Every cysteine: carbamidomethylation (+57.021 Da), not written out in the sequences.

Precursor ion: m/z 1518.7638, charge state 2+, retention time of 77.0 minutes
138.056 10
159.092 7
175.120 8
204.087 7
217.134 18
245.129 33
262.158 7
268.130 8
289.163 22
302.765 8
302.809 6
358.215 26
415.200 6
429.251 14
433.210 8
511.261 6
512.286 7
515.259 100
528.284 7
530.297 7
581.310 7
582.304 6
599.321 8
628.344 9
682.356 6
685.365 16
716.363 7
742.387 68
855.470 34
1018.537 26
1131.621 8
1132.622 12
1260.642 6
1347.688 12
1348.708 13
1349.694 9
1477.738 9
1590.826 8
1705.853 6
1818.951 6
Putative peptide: STPFLATGESEVLDLESELYLGGLPEGGR [90%]
PTMs: none
Formula: C134H210N32O48
Monoisotopic mass: 3035.4975 Da
Precursor error: +5.1 ppm
Cleavages seen: 11 of 28
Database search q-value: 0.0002
Measured neutral mass: 3035.513 Da
Explained peaks: 175.120: y(1) | 217.134: PF-CO internal | 245.129: PF internal | 268.130: b(3)-H2O | 289.163: y(3) | 358.215: PFL internal | 415.200: b(4)-H2O | 429.251: PFLA internal | 433.210: b(4) | 515.259: y(5) | 528.284: b(5)-H2O | 530.297: PFLAT internal | 599.321: b(6)-H2O | 628.344: y(6) | 685.365: y(7) | 742.387: y(8) | 855.470: y(9) | 1018.537: y(10) | 1131.621: y(11) | 1347.688: y(13)

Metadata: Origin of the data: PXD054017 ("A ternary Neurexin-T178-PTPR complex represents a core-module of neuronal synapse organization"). Species in the dataset: Mus musculus and Rattus norvegicus. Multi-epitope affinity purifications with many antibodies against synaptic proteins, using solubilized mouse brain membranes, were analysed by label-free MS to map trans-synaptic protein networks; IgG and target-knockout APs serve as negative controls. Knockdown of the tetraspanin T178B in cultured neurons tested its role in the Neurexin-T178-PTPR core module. The peptides result from digestion with trypsin. Fragmentation type: HCD.